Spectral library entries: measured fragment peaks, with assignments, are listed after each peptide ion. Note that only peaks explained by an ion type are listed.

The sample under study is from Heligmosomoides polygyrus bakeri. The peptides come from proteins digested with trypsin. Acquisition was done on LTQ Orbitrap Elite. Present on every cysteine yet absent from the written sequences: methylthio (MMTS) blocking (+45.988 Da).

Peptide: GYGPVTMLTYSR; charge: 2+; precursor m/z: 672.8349
127.086;89 [internal-GP-CO] 136.075;101 [Imm-Y] 155.081;223 [internal-GP] 169.133;170 [internal-PV-CO] 175.119;44 [y1]
193.097;365 [a2] 197.128;111 [internal-PV] 201.124;20 [internal-VT] 221.092;141 [b2] 233.094;16 [internal-TM]
245.125;13 [y2-NH3] 254.150;145 [internal-GPV] 262.150;56 [y2] 278.116;101 [b3] 298.176;51 [internal-PVT]
347.173;23 [a4] 355.198;75 [internal-GPVT] 375.167;24 [b4] 425.215;110 [y3] 429.216;33 [internal-PVTM]
446.240;103 [a5] 456.225;22 [b5-H2O] 474.236;53 [b5] 476.752;11 [y8-H2O++] 525.277;79 [y9-H2O++]
526.263;285 [y4] 534.282;373 [y9++] 547.289;21 [a6] 553.787;90 [y10-H2O++] 557.271;27 [b6-H2O]
562.793;126 [y10++] 575.284;30 [b6] 639.347;362 [y5] 663.830;399 [precursor-H2O++] 688.312;18 [b7-H2O]
706.324;11 [b7] 770.387;461 [y6] 853.423;33 [y7-H2O] 871.434;1000 [y7] 970.503;198 [y8]
1067.555;188 [y9] 1124.577;298 [y10]
Conf.: 0.99

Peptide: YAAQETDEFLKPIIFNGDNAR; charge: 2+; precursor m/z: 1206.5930
136.075;10 [Imm-Y] 175.118;31 [y1] 200.103;19 [internal-AQ] 207.114;17 [a2] 235.107;49 [b2]
258.108;18 [internal-QE] 306.145;26 [b3] 329.146;18 [internal-AQE] 360.199;143 [y3] 400.182;19 [internal-AAQE]
406.208;12 [a4] 434.204;47 [b4] 493.195;13 [internal-TDEF] 532.248;39 [y5] 563.247;61 [b5]
646.288;88 [y6] 664.294;27 [b6] 761.305;18 [b7-H2O] 779.320;80 [b7] 793.358;148 [y7]
817.438;44 [y14++] 906.434;107 [y8] 925.475;78 [y16++] 989.997;60 [y17++] 1027.437;25 [a9]
1054.025;79 [y18++] 1055.425;125 [b9] 1089.544;167 [y19++] 1099.554;26 [y10-NH3] 1116.577;1000 [y10]
1125.063;47 [y20++] 1140.516;15 [a10] 1150.500;32 [b10-H2O] 1168.515;131 [b10] 1197.585;300 [precursor-H2O++]
1244.673;244 [y11] 1278.607;13 [b11-H2O] 1296.610;67 [b11] 1357.756;118 [y12] 1504.817;77 [y13]
1619.822;23 [b14] 1633.869;50 [y14] 1748.893;30 [y15] 1849.938;32 [y16]
Conf.: 0.99

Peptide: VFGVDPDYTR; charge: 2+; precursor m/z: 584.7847
120.080;456 [Imm-F] 136.075;24 [Imm-Y] 175.118;59 [y1] 205.097;77 [internal-FG] 219.149;774 [a2]
247.144;289 [b2] 276.169;31 [y2] 304.166;331 [b3] 326.159;58 [y5++] 383.673;23 [y6++]
419.193;98 [internal-FGVD] 439.231;119 [y3] 518.262;19 [b5] 535.253;54 [y9++] 554.258;23 [y4]
634.283;24 [y5-NH3] 651.310;1000 [y5] 766.338;373 [y6] 865.407;89 [y7] 922.428;903 [y8]
1069.495;159 [y9]
Conf.: 0.99

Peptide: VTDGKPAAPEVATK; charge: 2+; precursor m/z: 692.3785
129.101;331 [y1-H2O] 141.101;10 [internal-PA-CO] 147.112;71 [y1] 169.097;17 [internal-PA] 173.126;88 [a2]
183.112;18 [b2-H2O] 186.123;160 [internal-GK] 201.123;104 [b2] 240.134;14 [internal-PAA] 248.160;128 [y2]
274.104;19 [internal-TDG] 301.151;211 [internal-DGK] 316.150;17 [b3] 319.198;90 [y3] 373.172;51 [b4]
402.198;156 [internal-TDGK] 418.266;57 [y4] 442.244;134 [y9++] 483.256;76 [b5-H2O] 501.267;138 [b5]
506.291;64 [y10++] 533.284;35 [b11++] 534.807;177 [y11++] 565.299;35 [internal-PAAPEV] 568.803;29 [b12++]
592.320;443 [y12++] 633.839;44 [y13-H2O++] 642.845;371 [y13++] 644.364;134 [y6] 715.401;60 [y7]
740.396;54 [b8] 786.435;39 [y8] 865.470;43 [y9-H2O] 883.488;1000 [y9] 966.492;58 [b10]
1011.582;25 [y10] 1065.555;45 [b11] 1136.594;58 [b12] 1183.632;125 [y12] 1237.652;29 [b13]
Conf.: 0.99

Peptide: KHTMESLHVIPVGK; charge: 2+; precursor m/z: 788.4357
110.071;55 [Imm-H] 129.102;60 [y1-H2O] 147.115;12 [y1] 186.123;19 [y2-H2O] 204.134;166 [y2]
239.114;38 [internal-HT] 254.150;29 [internal-PVG] 266.161;177 [b2] 303.203;34 [y3] 367.208;37 [b3]
382.245;49 [y4-H2O] 400.255;1000 [y4] 473.733;13 [b8-H2O++] 482.738;84 [b8++] 513.340;120 [y5]
523.266;18 [b9-H2O++] 532.272;119 [b9++] 579.807;22 [b10-H2O++] 588.814;118 [b10++] 612.408;32 [y6]
627.291;23 [b5] 637.340;47 [b11++] 655.862;27 [y12++] 686.874;70 [b12++] 706.381;12 [b13-H2O++]
715.386;158 [b13++] 724.390;462 [y13++] 749.468;46 [y7] 779.432;312 [precursor-H2O++] 827.409;44 [b7]
862.550;13 [y8] 949.587;35 [y9] 964.468;55 [b8] 1035.542;24 [a9] 1045.523;19 [b9-H2O]
1063.535;160 [b9] 1078.626;39 [y10] 1148.623;27 [a10] 1158.605;54 [b10-H2O] 1176.618;444 [b10]
1209.665;61 [y11] 1292.707;18 [y12-H2O] 1310.713;190 [y12] 1372.739;18 [b12] 1447.771;19 [y13]
Conf.: 0.99